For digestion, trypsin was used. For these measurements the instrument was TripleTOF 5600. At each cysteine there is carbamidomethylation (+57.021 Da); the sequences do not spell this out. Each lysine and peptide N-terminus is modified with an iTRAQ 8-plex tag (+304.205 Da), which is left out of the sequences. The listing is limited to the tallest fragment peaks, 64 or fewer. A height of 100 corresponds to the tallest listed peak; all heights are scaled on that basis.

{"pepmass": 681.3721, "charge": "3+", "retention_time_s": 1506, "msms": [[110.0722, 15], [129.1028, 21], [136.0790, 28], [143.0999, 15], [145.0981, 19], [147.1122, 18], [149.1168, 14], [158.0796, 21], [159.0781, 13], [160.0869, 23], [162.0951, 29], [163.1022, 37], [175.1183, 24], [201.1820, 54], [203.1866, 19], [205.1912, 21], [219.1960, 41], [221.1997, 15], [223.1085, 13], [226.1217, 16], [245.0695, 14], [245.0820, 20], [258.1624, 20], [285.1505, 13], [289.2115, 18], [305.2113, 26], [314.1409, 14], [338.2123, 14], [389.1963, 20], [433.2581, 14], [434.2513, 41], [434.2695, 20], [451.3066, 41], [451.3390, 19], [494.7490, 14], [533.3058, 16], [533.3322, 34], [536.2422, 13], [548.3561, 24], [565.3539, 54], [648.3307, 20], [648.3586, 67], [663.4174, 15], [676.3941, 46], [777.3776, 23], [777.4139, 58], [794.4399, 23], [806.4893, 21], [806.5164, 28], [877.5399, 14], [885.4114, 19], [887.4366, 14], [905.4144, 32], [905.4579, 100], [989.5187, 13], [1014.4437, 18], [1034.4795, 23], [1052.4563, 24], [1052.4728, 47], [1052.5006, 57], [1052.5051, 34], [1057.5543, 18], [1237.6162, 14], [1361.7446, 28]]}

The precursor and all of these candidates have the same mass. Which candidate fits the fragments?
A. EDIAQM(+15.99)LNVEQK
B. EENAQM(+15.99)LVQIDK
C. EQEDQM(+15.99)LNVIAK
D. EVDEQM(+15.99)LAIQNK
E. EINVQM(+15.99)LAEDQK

D = EVDEQM(+15.99)LAIQNK. Compare the matched b and y ions: 1 for A, 1 for B, 2 for C, 8 for D and 1 for E.

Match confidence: near certain
Ions assigned:
434.25	b1+
533.33	b2+
565.35	y2+
648.36	b3+
676.39	y3-NH3+
777.41	b4+
806.52	y4+
877.54	y5+
887.44	b5-H2O+
905.46	b5+
1034.48	b6-H2O+
1052.50	b6+